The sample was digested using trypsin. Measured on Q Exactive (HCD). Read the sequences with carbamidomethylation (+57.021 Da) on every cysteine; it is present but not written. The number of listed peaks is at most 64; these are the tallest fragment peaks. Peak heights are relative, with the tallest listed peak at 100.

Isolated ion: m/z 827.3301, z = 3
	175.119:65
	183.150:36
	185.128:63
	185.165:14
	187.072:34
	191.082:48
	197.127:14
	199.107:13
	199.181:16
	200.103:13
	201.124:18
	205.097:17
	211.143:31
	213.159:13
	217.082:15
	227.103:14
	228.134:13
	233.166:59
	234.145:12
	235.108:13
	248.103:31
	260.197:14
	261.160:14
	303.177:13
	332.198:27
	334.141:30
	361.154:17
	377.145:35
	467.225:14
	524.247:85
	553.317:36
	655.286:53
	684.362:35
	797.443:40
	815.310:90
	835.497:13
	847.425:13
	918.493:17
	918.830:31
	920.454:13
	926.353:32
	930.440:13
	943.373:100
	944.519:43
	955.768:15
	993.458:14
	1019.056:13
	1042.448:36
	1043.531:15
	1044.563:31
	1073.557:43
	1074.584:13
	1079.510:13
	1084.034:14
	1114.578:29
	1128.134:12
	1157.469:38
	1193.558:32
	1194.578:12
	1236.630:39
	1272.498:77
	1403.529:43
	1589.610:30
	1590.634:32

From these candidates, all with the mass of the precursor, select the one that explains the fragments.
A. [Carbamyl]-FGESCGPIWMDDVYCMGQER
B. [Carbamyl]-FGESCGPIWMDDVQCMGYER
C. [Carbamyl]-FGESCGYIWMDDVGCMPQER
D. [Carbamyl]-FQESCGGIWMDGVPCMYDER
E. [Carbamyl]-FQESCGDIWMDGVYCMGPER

B, peptide [Carbamyl]-FGESCGPIWMDDVQCMGYER.

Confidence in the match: 0.85
Fragment annotation: y1 = 175.119, y3 = 467.225, y4 = 524.247, y5 = 655.286, y6 = 815.310, y7 = 943.373, y8 = 1042.448, y9 = 1157.469, y10 = 1272.498, y11 = 1403.529, y12 = 1589.610, b1 = 191.082, b2 = 248.103, b3 = 377.145, y7-NH3 = 926.353, int. PI-CO = 183.150, int. GE = 187.072, int. PI = 211.143, int. ES = 217.082, int. VQ = 228.134